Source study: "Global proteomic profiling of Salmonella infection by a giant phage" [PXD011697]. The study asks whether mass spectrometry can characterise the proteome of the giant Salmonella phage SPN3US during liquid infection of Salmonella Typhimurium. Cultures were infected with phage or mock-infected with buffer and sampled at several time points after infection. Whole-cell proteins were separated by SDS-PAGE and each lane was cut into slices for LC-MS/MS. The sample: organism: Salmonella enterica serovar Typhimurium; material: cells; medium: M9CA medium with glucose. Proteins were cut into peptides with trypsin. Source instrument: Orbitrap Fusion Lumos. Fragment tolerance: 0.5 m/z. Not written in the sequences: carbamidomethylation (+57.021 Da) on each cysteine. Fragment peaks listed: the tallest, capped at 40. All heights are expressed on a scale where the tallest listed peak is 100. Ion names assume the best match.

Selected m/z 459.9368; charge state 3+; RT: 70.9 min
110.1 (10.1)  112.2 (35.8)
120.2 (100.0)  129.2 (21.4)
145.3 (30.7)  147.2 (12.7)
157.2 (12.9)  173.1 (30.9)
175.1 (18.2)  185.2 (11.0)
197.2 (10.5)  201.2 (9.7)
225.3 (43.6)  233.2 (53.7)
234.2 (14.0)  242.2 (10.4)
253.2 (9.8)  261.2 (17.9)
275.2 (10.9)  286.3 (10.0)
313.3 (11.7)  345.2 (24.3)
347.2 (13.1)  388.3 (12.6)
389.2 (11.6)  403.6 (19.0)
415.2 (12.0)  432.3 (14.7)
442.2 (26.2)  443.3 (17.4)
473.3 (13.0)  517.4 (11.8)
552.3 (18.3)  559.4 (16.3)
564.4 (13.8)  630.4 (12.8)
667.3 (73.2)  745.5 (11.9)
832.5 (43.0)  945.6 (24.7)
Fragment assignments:
imm. F: 120.2
a2: 233.2
y7: 832.5
y8: 945.6
b10(2+): 552.3
b2: 261.2
y10(2+): 559.4
y8(2+): 473.3
y5: 630.4
y1: 147.2
y3: 388.3
b4-18: 415.2
y6: 745.5
y4: 517.4
y2: 275.2
Best match: FLTALSDLELKK, 0.99
Elemental formula: C64H108N14O19
Monoisotopic mass: 1376.7915 Da
Mass error: -2.1 ppm
Bond coverage: 9 of 11
Neutral mass: 1376.789 Da
Residues whose order the peaks leave open: F1-L2, T3-A4